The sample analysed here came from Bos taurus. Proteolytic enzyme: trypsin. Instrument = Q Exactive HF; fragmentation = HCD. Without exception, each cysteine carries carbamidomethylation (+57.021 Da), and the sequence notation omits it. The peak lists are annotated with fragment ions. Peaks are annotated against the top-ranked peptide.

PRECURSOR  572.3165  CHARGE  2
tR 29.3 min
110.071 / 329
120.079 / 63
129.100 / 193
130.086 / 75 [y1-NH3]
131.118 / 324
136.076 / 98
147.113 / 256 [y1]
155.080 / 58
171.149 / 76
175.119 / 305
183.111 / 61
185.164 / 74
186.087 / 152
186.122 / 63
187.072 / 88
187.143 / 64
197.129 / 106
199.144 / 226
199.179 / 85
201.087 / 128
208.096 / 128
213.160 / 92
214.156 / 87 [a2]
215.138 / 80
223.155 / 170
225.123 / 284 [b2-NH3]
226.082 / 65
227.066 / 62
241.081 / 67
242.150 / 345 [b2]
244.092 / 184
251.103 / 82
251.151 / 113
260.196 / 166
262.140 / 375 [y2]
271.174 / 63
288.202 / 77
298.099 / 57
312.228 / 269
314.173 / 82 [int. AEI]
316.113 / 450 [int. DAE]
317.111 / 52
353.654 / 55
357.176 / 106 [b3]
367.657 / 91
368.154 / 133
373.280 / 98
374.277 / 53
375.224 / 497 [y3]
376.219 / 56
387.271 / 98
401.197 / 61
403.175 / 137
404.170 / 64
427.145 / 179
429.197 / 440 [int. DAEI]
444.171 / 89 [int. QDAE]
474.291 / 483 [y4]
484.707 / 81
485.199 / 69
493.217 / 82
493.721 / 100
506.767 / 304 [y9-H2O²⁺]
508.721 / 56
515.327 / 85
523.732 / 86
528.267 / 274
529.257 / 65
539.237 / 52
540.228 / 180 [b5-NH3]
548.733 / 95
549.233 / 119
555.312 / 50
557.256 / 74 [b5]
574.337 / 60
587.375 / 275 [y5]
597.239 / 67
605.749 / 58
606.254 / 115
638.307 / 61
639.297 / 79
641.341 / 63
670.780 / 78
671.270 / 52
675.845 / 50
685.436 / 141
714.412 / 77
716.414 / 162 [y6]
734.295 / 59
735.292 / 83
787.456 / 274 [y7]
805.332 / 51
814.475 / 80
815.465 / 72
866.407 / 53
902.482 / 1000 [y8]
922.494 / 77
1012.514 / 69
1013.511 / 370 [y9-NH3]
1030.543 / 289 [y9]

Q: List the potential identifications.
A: IQDAEIVLDK [high, 99%]